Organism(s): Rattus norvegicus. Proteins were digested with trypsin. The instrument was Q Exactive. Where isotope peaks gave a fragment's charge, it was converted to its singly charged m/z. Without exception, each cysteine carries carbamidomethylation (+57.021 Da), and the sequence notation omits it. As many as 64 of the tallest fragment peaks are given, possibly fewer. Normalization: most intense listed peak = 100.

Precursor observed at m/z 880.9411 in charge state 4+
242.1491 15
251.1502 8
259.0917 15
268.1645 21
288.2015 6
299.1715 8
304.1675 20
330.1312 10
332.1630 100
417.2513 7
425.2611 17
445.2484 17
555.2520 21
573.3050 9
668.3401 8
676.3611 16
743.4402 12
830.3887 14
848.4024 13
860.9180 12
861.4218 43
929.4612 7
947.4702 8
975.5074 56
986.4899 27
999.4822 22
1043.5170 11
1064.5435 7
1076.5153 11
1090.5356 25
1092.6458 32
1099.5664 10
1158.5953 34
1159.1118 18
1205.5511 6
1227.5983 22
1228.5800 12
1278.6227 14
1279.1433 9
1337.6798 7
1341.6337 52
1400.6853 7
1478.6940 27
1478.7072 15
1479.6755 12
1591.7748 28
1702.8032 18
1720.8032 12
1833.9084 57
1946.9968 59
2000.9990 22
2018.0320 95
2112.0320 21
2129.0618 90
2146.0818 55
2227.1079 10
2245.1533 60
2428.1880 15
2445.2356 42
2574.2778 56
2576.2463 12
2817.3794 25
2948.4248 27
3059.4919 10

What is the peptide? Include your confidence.
M[Oxidation]ALIQMGSVEEAVQALIELHNHDLGENHHLR, probability 99%

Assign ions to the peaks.
b3 332.16; y17 2018.03; y18-NH3 2129.06; y19 2245.15; y16 1947.00; y15 1833.91; y22 2574.28; y8 975.51; y18 2146.08; y11 1341.63; y21 2445.24; y20²⁺ 1158.60; y13 1591.77; y26 2948.42; y12 1478.69; y25 2817.38; y9 1090.54; y17-NH3 2001.00; y10 1227.60; b3-CH4SO 268.16; a3 304.17; y14-H2O 1702.80; b4 445.25; y3 425.26; y5 676.36; internal IQ 242.15; internal EE 259.09; y21-NH3 2428.19; b8-H2O 830.39; y22-H2O²⁺ 1278.62; b8 848.40; y14²⁺ 860.92; y14 1720.80; b10 1076.52; internal EEA 330.13; y27-NH3 3059.49; y19-H2O 2227.11; y22-NH3²⁺ 1279.14; b5 573.31; b9 947.47; internal LH 251.15; internal AVQ 299.17; b9-H2O 929.46; a4 417.25; y25-NH3²⁺ 1400.69; y18-H2O²⁺ 1064.54; y2 288.20; b11 1205.55

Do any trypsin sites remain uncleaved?
Missed sites: 0.

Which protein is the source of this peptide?
Polypyrimidine tract-binding protein 1 (Ptbp1, Q00438), residues 518 to 548.

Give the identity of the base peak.
The identity of the m/z 332.1630 peak is b3: the first 3 residues (MAL), charge 1+.